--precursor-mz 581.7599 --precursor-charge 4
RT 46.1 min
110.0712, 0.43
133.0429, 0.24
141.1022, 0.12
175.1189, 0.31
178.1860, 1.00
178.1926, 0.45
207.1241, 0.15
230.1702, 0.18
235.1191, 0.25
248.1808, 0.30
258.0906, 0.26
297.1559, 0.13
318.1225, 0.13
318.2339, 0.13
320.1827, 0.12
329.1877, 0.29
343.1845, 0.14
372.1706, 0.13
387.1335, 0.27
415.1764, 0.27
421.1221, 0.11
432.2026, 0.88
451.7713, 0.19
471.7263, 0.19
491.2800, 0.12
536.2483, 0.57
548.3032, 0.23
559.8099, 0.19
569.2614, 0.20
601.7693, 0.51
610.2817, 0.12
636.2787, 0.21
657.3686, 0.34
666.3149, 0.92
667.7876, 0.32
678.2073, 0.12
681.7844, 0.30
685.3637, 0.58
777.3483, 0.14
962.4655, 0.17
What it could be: {"(tmt)-AW(kyn)GHPC(cam)EMC(cam)PAQPHPC(cam)R": 0.90}
PTMs: a TMT 6/10/11-plex tag on the N-terminus, oxidation to kynurenine on W2, carbamidomethylation on C6, carbamidomethylation on C9 and carbamidomethylation on C16; Calculated mass: 2323.0070 Da; Mass error: +1.5 ppm; Backbone bonds with an ion: 11 of 16; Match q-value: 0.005; Source protein: Fibrillin-1 (FBN1, P35555); Protein positions: 216-232; Organism: Homo sapiens; Precursor neutral mass: 2323.010 Da; Residues whose order the peaks leave open: A1-W2, P5-C6, P10-Q12, P15-C16
Fragment matches: y_5 at 666.3149; y_3 at 432.2026; b_4 at 685.3637; b_7 2+ at 536.2483; b_8 2+ at 601.7693; H immonium at 110.0712; a_4 at 657.3686; y_1 at 175.1189; b_9 2+ at 681.7844; int(PC(cam)E) at 387.1335; y_3-NH3 at 415.1764; int(PC(cam)) at 258.0906; int(HP) at 235.1191; C(cam) immonium at 133.0429; b_3 at 548.3032; y_4 at 569.2614; b_6 2+ at 471.7263; whole tag at 230.1702; y_8 at 962.4655; int(HP-CO) at 207.1241; y_6-NH3 at 777.3483; b_4 2+ at 343.1845; int(PAQ) at 297.1559; y_2-NH3 at 318.1225; b_2 at 491.2800; int(PC(cam)EMC(cam)) at 678.2073; int(C(cam)EM) at 421.1221

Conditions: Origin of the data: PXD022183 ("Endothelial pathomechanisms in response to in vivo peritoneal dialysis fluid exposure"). Sample species: Homo sapiens. Protease for the digest: trypsin. Instrument = Q Exactive; fragmentation = HCD.